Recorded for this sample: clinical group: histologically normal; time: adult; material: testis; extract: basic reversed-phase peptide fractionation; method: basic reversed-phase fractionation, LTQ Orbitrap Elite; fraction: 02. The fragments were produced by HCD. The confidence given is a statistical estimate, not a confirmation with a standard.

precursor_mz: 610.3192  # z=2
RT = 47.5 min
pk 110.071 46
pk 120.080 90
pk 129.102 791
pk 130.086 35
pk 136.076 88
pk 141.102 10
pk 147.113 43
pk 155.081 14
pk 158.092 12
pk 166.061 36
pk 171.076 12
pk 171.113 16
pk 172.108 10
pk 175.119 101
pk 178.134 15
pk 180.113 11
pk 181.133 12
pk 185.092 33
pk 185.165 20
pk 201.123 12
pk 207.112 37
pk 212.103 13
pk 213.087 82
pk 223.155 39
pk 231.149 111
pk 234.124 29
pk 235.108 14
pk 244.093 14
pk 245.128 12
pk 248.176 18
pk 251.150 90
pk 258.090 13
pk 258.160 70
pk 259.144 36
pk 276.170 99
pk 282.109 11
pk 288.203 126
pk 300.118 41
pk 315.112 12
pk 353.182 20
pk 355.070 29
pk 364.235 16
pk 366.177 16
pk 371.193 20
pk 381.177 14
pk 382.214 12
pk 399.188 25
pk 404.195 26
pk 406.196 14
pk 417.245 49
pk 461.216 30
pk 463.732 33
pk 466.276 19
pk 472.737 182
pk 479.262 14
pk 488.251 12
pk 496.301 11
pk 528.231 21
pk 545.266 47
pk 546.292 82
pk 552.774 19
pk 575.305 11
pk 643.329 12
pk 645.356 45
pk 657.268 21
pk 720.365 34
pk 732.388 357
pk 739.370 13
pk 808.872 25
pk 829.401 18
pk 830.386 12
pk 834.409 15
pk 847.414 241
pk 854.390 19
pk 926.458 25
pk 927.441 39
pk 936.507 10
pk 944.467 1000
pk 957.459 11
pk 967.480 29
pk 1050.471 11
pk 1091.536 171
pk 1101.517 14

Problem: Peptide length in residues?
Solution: Residue count: 10.

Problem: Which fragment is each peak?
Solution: 120.080 F immonium, 158.092 y1-NH3, 175.119 y1, 185.092 int. PD-CO, 213.087 int. PD, 245.128 int. FP, 248.176 a2, 258.160 b2-H2O, 259.144 b2-NH3, 276.170 b2, 282.109 int. PDS-H2O, 288.203 y2, 300.118 int. PDS, 399.188 int. PDSV, 417.245 y3, 463.732 y8-H2O(2+), 472.737 y8(2+), 488.251 b4, 528.231 int. PDSVE, 546.292 y4, 645.356 y5, 657.268 int. PDSVEE, 732.388 y6, 829.401 y7-H2O, 830.386 y7-NH3, 847.414 y7, 926.458 y8-H2O, 927.441 y8-NH3, 944.467 y8, 1091.536 y9

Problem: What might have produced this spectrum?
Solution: KFPDSVEELR [very high]

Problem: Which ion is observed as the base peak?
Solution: The peak at m/z 944.467 is y8: the last 8 residues (PDSVEELR), charge 1+.

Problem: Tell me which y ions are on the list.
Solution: y1, y2, y3, y4, y5, y6, y7, y8 and y9.